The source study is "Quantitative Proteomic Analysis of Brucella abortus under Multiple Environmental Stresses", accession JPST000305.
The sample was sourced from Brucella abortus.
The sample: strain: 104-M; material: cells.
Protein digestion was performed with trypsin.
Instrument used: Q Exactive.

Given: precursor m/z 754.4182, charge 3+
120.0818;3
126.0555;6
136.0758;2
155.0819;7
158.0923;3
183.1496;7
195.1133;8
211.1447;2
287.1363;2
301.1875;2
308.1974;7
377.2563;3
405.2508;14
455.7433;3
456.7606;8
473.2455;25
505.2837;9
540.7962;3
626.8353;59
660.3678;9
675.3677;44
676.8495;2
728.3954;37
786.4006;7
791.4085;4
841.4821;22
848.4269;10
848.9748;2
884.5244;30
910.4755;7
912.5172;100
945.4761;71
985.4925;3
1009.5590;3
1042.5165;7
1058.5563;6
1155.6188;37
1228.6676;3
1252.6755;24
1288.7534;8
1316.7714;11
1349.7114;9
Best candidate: RLEITDIAPPPLPGMGEVTVR - 0.99
PTMs: none | Elemental formula: C100H169N27O30S | Share of listed intensity explained: 90% | Bond coverage: 10 of 20 | Species: Brucella abortus | Precursor neutral mass: 2260.233 Da | Stretches of unproven order: R1-D6, G16-R21
Fragment ions:
155.0819	int(PG)
158.0923	y1-NH3
183.1496	int(PL-CO)
195.1133	int(PP)
211.1447	int(PL)
308.1974	int(PPL)
405.2508	int(PPPL)
456.7606	b8^2+
473.2455	y9^2+
505.2837	b9^2+
626.8353	y12^2+
660.3678	y6
675.3677	y13^2+
728.3954	b6
791.4085	y7
841.4821	b7
848.4269	y8
884.5244	a8
912.5172	b8
945.4761	y9
1009.5590	b9
1058.5563	y10
1155.6188	y11
1252.6755	y12
1316.7714	b12
1349.7114	y13
Probably co-isolated: WGVSAAAPVAVAAAGGAAPAAAAEEK (3+, m/z 755.40): y8 786.4006, b10 910.4755, y11 985.4925, y12 1042.5165